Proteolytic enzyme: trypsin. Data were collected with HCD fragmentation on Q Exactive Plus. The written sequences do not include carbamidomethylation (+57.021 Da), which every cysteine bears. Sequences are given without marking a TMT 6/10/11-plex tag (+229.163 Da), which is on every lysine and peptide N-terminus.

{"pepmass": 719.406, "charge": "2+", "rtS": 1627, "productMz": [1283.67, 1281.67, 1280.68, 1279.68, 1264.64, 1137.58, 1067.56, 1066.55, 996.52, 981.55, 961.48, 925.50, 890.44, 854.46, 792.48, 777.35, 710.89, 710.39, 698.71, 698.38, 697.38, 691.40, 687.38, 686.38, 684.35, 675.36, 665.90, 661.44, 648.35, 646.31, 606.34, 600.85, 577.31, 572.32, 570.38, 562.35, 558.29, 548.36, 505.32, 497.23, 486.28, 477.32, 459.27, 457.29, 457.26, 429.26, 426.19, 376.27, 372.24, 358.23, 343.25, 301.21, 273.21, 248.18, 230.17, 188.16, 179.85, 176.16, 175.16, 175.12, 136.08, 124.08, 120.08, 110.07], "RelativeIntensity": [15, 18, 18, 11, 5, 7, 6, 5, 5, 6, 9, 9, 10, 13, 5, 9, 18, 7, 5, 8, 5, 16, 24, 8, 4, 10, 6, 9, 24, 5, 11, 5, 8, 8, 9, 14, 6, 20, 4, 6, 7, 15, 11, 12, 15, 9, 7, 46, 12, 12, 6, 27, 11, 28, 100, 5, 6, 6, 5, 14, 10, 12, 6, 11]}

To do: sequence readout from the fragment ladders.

For precursor m/z 719.406 and charge 2+: neutral mass 1436.797 Da.

y ladder as read from the C-terminus, with water plus a proton (19.018) as the base:
y1 376.27: +357.25 = K(+229.16)
y2 477.32: +101.05 = T
y3 548.36: +71.04 = A
y4 661.44: +113.08 = L/I
y5 792.48: +131.04 = M
y7 1066.55: +274.07 = a gap that fits C(+57.02) + N (order open)
y8 1137.58: +71.03 = A
What remains between the final y ion and the whole peptide (MH+)? 300.22 = A with the terminal +229.16

b ions read from the N-terminal end; the starting point is a proton (1.007):
b1 301.21: +300.20 = A with the terminal +229.16
b2 372.24: +71.03 = A
b3 486.28: +114.04 = N
b4 646.31: +160.03 = C(+57.02)
b5 777.35: +131.04 = M
b6 890.44: +113.09 = L/I
b7 961.48: +71.04 = A
Subtracting water and the last b ion from MH+: 458.31 = a gap that fits K(+229.16) + T (order open)

Answer: the peptide is AANCMLATK, with calculated mass 1436.789 Da. These steps cannot tell L from I.

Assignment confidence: 99%
Matched peaks: intact tag at 230.17; a1 at 273.21; b1 at 301.21; b2 at 372.24; y1 at 376.27; y2 at 477.32; b3 at 486.28; y3 at 548.36; b4 at 646.31; y4 at 661.44; precursor-H2O++ at 710.39; precursor-NH3++ at 710.89; b5 at 777.35; y5 at 792.48; b6 at 890.44; b7 at 961.48; y7 at 1066.55; y7 M+1 at 1067.56; y8 at 1137.58